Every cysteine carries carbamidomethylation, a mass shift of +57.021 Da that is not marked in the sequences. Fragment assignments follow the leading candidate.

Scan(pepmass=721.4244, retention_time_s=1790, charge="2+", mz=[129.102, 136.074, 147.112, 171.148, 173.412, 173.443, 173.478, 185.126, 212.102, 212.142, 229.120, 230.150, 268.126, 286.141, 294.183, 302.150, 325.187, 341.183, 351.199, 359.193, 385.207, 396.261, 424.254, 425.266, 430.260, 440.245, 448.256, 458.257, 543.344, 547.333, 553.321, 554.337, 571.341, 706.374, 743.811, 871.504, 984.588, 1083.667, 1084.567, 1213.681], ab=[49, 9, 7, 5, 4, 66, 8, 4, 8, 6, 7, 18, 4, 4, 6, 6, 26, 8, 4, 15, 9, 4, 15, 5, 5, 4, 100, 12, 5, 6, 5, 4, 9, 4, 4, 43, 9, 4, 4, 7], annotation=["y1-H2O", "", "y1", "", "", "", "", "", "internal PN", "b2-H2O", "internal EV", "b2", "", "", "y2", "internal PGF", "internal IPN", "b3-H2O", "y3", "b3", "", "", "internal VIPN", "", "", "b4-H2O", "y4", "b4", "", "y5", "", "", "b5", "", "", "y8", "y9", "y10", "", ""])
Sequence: TKEVIPNLVPGFK
Estimated confidence: very high
Modified residues: none; Formula: C68H112N16O18; Precursor mass error: +0.1 ppm; Intensity explained: 69%; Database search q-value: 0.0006; Taxon: Fusobacterium nucleatum; Observed mass: 1440.834 Da; Order not shown by the fragments: T1-K2, P6-L8

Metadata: The sample derives from Fusobacterium nucleatum subsp. nucleatum ATCC 23726. Sample details: strain: ATCC 23726. Proteolysis was carried out with trypsin. Mass spectrometer Orbitrap Fusion, fragmentation HCD.